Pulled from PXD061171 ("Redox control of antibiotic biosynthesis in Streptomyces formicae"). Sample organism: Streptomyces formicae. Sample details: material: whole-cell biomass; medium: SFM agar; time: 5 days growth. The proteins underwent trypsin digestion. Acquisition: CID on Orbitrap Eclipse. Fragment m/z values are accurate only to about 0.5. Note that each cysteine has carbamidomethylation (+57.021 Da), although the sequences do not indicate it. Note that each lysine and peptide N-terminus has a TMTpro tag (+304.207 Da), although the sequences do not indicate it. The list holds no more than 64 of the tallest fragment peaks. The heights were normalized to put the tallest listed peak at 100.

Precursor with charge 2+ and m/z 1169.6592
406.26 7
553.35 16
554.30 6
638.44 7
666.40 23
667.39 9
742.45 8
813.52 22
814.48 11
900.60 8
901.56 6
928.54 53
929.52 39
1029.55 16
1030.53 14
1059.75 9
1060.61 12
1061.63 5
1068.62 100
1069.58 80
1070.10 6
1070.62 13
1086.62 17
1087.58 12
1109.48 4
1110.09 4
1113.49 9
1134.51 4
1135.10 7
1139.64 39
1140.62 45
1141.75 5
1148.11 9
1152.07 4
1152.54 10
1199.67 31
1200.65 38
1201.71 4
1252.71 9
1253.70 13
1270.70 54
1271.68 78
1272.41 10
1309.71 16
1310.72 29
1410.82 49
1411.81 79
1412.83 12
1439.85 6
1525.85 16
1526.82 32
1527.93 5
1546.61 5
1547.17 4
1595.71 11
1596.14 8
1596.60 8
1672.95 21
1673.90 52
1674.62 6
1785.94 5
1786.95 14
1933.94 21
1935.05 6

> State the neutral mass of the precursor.
2337.304 Da, calculated as (m/z − 1.00728) × 2.

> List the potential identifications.
TFIFDTGLAPASAGAALAALR
Estimated confidence: high

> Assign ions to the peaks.
742.45: y8 | 1068.62: y12 | 1139.64: y13 | 1309.71: y15 | 1410.82: y16 | 1672.95: y18 | 1785.94: y19 | 406.26: b1 | 553.35: b2 | 666.40: b3 | 928.54: b5 | 1029.55: b6 | 1086.62: b7 | 1199.67: b8 | 1270.70: b9 | 1253.70: b9-NH3 | 638.44: a3 | 813.52: y9 or b4 | 1252.71: y14 or b9-H2O | 1525.85: y17 or b12 | 554.30: b2 isotope | 929.52: b5 isotope | 1069.58: y12 isotope | 1087.58: b7 isotope

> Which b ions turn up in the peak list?
b1, b2, b3, b5, b6, b7, b8 and b9.

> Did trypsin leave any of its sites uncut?
None.

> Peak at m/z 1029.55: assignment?
m/z 1029.55 is assigned as b6, that is, the first 6 residues (TFIFDT), charge 1+.